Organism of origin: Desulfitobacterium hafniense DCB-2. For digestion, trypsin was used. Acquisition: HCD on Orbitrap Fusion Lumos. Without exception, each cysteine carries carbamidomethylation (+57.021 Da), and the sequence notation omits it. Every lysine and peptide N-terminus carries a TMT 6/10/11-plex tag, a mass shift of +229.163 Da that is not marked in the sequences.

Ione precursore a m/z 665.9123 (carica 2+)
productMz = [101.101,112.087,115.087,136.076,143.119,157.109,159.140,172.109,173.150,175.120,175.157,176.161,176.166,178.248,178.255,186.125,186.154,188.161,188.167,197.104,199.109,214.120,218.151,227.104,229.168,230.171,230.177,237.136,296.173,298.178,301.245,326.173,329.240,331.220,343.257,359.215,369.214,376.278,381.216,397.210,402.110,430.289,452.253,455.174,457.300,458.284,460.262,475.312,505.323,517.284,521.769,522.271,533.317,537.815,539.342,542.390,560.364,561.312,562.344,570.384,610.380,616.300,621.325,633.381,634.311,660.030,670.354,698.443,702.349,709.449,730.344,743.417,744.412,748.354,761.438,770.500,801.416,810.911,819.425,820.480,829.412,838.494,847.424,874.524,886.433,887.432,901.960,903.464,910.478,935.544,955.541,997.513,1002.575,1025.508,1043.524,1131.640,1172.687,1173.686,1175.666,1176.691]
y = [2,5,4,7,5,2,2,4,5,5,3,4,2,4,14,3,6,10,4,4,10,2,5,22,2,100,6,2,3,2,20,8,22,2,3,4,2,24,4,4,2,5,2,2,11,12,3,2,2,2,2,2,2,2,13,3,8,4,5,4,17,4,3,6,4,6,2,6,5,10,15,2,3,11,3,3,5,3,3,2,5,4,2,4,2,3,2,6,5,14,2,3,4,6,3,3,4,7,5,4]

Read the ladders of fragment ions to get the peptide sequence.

The precursor m/z of 665.9123 at charge 2+ translates to a neutral mass of 1329.810 Da.

Take water plus a proton (19.018) as the start and read the y series from the C-terminus:
y1 376.278: +357.260 = K(+229.16)
y2 505.323: +129.045 = E
y3 562.344: +57.021 = G
y4 633.381: +71.037 = A
y5 761.438: +128.057 = Q
y6 874.524: +113.086 = L/I
y7 1002.575: +128.051 = Q
Going from the last y ion to the whole peptide (MH+): 328.24 = V with the terminal +229.16

b-ion ladder, read starting at the N-terminus, from a single proton (1.007):
b1 329.240: +328.233 = V with the terminal +229.16
b2 457.300: +128.060 = Q
b3 570.384: +113.084 = L/I
b4 698.443: +128.059 = Q
b 955.541: +257.098 = possibly A + W, or C(+57.02) + P, or E + Q
Between the last b ion and the whole peptide (MH+ - H2O): 357.27 = K(+229.16)

Matched to VQLQAGEK, 1329.802 Da calc. Telling L from I takes more than these masses.

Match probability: 99%
Ions assigned:
376.278: y1
505.323: y2
562.344: y3
633.381: y4
761.438: y5
874.524: y6
1002.575: y7
329.240: b1
457.300: b2
570.384: b3
698.443: b4
955.541: b7
744.412: y5-NH3
301.245: a1
542.390: a3
230.171: cleaved tag